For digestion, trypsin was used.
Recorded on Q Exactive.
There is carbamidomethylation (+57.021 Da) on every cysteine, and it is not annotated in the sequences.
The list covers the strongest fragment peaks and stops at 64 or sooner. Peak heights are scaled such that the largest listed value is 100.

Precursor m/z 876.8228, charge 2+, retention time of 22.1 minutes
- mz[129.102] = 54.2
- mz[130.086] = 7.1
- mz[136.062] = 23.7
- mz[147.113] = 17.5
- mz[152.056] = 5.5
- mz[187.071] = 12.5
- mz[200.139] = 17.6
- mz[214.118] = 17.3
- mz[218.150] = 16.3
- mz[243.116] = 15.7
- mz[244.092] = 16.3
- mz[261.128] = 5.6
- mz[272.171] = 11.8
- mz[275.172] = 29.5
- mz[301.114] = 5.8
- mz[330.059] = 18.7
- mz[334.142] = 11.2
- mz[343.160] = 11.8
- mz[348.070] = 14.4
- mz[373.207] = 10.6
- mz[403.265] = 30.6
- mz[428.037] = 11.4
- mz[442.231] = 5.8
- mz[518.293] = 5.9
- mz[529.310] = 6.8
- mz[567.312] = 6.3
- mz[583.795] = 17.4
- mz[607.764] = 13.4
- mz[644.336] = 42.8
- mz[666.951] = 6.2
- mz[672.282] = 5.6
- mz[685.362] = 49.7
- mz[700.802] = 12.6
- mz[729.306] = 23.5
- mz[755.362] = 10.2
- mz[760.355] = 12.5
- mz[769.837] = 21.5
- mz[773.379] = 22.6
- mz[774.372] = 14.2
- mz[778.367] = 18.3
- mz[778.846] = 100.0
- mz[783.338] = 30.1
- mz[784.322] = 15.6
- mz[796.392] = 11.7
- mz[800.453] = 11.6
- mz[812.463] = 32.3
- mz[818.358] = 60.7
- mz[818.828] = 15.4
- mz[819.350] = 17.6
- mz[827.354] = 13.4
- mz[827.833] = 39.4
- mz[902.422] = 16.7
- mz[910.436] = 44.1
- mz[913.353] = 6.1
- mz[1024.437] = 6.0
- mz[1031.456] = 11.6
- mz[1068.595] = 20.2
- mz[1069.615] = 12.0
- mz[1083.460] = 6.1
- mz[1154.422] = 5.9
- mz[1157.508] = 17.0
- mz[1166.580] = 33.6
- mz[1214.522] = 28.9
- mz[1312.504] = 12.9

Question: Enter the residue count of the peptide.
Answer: Number of residues: 17.

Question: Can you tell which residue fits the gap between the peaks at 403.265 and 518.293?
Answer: It works out to 115.028, which fits aspartate (D) (residue mass 115.027).

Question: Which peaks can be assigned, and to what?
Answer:
y1 +K: 147.11
y2 +A: 218.15
y3 +G: 275.17
y4 +K: 403.27
y5 +D: 518.29
b3 +VGG: 214.12
b4 +E: 343.16
y1-NH3: 130.09
y2-H2O: 200.14
y7-H3PO4: 644.34
y8-H3PO4: 773.38
y9-H3PO4: 902.42
y10-H3PO4: 1031.46
y13-H3PO4: 1312.50
b10-H3PO4: 913.35
a2: 129.10
prec-H3PO4 2+: 827.83
internal GGE: 244.09
internal GGEG: 301.11

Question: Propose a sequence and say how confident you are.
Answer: VGGEGGS[Phospho]EEEGS[Phospho]DKGAK - 99%

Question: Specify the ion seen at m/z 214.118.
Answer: m/z 214.118 is due to b3, that is, the first 3 residues (VGG), charge 1+.

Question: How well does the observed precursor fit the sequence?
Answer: The expected m/z is 876.8217, making the error +1.3 ppm.

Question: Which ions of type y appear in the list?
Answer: y1, y2, y3, y4 and y5.